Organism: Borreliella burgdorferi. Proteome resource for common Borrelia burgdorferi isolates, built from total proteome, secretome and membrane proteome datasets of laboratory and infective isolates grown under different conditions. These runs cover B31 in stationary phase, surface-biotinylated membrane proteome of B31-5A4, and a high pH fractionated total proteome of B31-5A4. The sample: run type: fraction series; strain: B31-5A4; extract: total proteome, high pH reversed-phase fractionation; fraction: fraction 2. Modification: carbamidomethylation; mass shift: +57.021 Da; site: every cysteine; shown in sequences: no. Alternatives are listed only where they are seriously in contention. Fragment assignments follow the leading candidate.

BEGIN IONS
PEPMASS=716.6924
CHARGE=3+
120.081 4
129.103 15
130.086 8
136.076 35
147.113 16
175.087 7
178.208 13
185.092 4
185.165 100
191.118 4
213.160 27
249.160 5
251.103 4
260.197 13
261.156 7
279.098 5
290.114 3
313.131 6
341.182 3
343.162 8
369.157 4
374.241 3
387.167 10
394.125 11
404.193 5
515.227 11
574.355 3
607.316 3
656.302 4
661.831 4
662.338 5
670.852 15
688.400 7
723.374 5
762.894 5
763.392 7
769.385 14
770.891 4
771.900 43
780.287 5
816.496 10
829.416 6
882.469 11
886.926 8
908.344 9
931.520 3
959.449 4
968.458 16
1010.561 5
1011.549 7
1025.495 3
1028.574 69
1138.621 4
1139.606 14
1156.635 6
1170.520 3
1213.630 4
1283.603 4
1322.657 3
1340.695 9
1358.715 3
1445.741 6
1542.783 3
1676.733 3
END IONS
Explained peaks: y1 = 147.113, y2 = 260.197, y5 = 574.355, y6 = 688.400, y7 = 816.496, y8 = 931.520, y9 = 1028.574, y10 = 1156.635, y11 = 1358.715, y12 = 1445.741, y12^2 = 723.374, y13 = 1542.783, y13^2 = 771.900, y14^2 = 829.416, y15^2 = 886.926, y16^2 = 968.458, b2 = 213.160, y1-18 = 129.103, y1-17 = 130.086, y9-18 = 1010.561, y9-17 = 1011.549, y10-18 = 1138.621, y10-17 = 1139.606, y11-18 = 1340.695, y11-18^2 = 670.852, y13-18^2 = 762.894, y13-17^2 = 763.392, y16-18^2 = 959.449, a2 = 185.165, int(PS) = 185.092, int(YD-28) = 251.103, int(YD) = 279.098, int(SW[+15.9949]) = 290.114, int(PDK) = 341.182, int(PSW[+15.9949]-18) = 369.157, int(PSW[+15.9949]) = 387.167, int(YDD) = 394.125, int(PSW[+15.9949]Q) = 515.227, int(PDKNSN) = 656.302, imm. Y = 136.076
Peptide: VIYDDPSW[+15.9949]QPDKNSNLLK
Confidence: 0.99
Elemental formula: C96H146N24O32; Theoretical neutral mass: 2147.0535 Da; Matched intensity: 79%; Measured neutral mass: 2147.055 Da; Stretches of unproven order: V1-I2, S14-L16